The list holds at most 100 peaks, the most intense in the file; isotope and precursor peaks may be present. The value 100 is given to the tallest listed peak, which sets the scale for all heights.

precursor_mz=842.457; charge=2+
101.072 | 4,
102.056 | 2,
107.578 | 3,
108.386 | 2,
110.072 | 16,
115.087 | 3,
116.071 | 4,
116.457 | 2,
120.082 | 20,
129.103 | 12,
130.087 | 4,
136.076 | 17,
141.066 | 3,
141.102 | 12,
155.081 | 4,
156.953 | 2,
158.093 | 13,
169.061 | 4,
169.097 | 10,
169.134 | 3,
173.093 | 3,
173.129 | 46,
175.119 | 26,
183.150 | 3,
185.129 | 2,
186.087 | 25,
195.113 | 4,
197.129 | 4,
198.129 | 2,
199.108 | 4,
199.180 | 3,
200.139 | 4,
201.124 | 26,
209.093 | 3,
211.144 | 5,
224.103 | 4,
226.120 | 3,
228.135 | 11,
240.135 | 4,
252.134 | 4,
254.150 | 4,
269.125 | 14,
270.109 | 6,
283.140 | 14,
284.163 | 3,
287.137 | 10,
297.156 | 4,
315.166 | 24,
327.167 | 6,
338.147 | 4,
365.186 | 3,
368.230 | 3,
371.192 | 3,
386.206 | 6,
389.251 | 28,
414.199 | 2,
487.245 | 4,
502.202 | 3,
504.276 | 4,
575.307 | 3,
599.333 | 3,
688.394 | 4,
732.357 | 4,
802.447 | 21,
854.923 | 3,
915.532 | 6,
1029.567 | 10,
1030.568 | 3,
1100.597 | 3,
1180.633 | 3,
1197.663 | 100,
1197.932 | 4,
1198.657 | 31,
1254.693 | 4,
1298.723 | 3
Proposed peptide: SINATPANINLADLTR (almost certain, 99%)
Elemental formula: C71H122N22O25
Calculated monoisotopic mass: 1682.8951 Da
Taxon: Homo sapiens
Labelled peaks: int(PA-CO) 141.10; int(AT-H2O) 155.08; y1-NH3 158.09; int(PA) 169.10; int(AT) 173.09; a2 173.13; y1 175.12; int(LA) 185.13; int(NA) 186.09; int(TP) 199.11; int(IN-CO) 200.14; b2 201.12; int(IN) 228.14; int(NAT-H2O) 269.13; int(PAN) 283.14; int(NAT) 287.14; b3-H2O 297.16; b3 315.17; b4 386.21; y3 389.25; int(NLAD) 414.20; b5 487.25; y4 504.28; y5 575.31; y11²⁺ 599.33; y6 688.39; y7 802.45; y8 915.53; y9 1029.57; y9 iso1 1030.57; y10 1100.60; b12 1180.63; y11 1197.66; y11 iso1 1198.66; y12 1298.72

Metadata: Sample from Homo sapiens. Conditions of this sample: strain: HUVEC (primary human umbilical vein endothelial cells); material: endothelial cells; treatment: interleukin 1-beta; extract: nuclear protein fraction; method: label-free DDA, Q Exactive. Fragmented using HCD.